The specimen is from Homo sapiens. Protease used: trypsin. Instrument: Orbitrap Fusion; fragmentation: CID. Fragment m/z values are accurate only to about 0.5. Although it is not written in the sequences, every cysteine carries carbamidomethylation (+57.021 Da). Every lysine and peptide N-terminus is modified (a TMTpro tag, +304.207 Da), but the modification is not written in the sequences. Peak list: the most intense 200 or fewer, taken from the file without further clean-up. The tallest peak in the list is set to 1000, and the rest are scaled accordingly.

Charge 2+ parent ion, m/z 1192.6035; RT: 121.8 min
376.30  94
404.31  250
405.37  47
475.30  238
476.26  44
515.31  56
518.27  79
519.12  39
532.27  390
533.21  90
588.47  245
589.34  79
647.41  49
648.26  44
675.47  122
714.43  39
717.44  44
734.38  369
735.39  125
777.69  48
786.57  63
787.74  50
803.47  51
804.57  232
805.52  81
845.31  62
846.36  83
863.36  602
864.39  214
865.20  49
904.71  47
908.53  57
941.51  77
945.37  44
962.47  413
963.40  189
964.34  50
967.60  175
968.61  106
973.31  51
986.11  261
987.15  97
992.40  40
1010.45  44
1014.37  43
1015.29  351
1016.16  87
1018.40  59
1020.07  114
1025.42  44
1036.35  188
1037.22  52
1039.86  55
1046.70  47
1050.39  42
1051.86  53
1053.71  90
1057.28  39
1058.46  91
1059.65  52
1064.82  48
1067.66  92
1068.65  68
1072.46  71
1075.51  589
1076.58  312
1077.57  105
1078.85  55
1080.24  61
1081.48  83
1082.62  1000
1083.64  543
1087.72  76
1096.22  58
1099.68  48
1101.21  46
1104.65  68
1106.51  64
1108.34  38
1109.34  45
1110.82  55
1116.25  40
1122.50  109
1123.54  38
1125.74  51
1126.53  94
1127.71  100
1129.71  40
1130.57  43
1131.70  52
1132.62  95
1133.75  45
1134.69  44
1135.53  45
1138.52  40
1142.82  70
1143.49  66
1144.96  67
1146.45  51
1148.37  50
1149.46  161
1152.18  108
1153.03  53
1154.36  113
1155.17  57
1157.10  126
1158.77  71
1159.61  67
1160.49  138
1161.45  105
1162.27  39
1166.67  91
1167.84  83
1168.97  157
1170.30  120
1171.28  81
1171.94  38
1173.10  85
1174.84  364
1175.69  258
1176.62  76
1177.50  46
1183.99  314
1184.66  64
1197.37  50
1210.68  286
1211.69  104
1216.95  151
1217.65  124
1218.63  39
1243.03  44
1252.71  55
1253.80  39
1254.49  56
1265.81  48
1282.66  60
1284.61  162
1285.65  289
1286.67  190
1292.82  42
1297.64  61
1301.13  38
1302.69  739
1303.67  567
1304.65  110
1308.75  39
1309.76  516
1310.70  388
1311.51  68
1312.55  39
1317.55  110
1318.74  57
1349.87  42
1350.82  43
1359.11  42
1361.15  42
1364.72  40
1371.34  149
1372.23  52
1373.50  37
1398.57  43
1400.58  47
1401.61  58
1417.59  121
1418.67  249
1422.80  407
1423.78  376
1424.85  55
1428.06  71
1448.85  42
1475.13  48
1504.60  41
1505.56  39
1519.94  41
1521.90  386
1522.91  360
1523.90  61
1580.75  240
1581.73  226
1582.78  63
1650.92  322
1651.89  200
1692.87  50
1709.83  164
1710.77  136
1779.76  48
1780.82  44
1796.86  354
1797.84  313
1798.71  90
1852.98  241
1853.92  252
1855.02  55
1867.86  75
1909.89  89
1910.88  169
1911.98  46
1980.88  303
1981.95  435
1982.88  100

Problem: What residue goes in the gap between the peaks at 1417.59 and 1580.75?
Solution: Subtraction gives 163.16, which matches the residue mass of tyrosine (Y) (163.06).

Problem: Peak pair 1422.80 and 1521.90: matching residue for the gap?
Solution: Peak-to-peak difference 99.10; matches valine (V), residue mass 99.07.

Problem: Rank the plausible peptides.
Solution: VALSEYDQVLVESDNENR
Confidence: very high, 99%
Close rivals: n/a

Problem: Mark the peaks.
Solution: 532.27 y4, 734.38 y6, 863.36 y7, 962.47 y8, 1075.51 y9, 1302.69 y11, 1417.59 y12, 1580.75 y13, 1709.83 y14, 1796.86 y15, 1909.89 y16, 1980.88 y17, 404.31 b1, 475.30 b2, 588.47 b3, 675.47 b4, 804.57 b5, 967.60 b6, 1082.62 b7, 1210.68 b8, 1309.76 b9, 1422.80 b10, 1521.90 b11, 1650.92 b12, 1852.98 b14, 515.31 y4-NH3, 846.36 y7-NH3, 1285.65 y11-NH3, 786.57 b5-H2O, 1292.82 b9-NH3, 376.30 a1, 1183.99 precursor-H2O²⁺, 405.37 b1 iso1, 476.26 b2 iso1, 533.21 y4 iso1, 589.34 b3 iso1, 735.39 y6 iso1, 805.52 b5 iso1, 864.39 y7 iso1, 963.40 y8 iso1, 968.61 b6 iso1, 1076.58 y9 iso1, 1083.64 b7 iso1, 1211.69 b8 iso1, 1286.67 y11-NH3 iso1, 1303.67 y11 iso1, 1310.70 b9 iso1, 1423.78 b10 iso1, 1522.91 b11 iso1, 1581.73 y13 iso1, 1651.89 b12 iso1, 1710.77 y14 iso1, 1797.84 y15 iso1, 1853.92 b14 iso1, 1981.95 y17 iso1